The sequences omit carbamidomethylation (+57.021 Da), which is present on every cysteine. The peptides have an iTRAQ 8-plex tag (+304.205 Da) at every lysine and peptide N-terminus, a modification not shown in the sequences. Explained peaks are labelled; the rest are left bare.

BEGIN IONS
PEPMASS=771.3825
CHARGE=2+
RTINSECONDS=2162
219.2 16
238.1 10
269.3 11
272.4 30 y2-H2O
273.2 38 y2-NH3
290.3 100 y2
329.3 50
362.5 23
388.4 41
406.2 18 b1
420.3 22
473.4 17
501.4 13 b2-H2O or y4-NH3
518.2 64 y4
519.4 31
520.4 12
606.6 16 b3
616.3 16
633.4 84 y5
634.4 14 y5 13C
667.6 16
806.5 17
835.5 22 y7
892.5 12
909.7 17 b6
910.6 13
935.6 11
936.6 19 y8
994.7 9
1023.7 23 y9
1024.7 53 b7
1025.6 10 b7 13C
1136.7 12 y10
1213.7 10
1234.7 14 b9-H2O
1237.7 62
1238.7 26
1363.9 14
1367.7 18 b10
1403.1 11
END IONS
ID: TLSTSDDVEDR 99%
Modified residues: only the fixed ones | Mass error: -1.2 ppm | Intensity explained: 55% | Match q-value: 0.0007 | Source protein: Exocyst complex component 4 (Exoc4, Q62824)

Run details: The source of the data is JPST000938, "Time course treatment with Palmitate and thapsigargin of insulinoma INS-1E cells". The sample was sourced from Rattus rattus. Recorded for this sample: material: INS-1E insulinoma cells; strain: INS-1E. Digested with trypsin. The spectra come from LTQ Orbitrap Velos, and fragmentation was by CID. The fragment scans are low resolution (about ±0.5 m/z).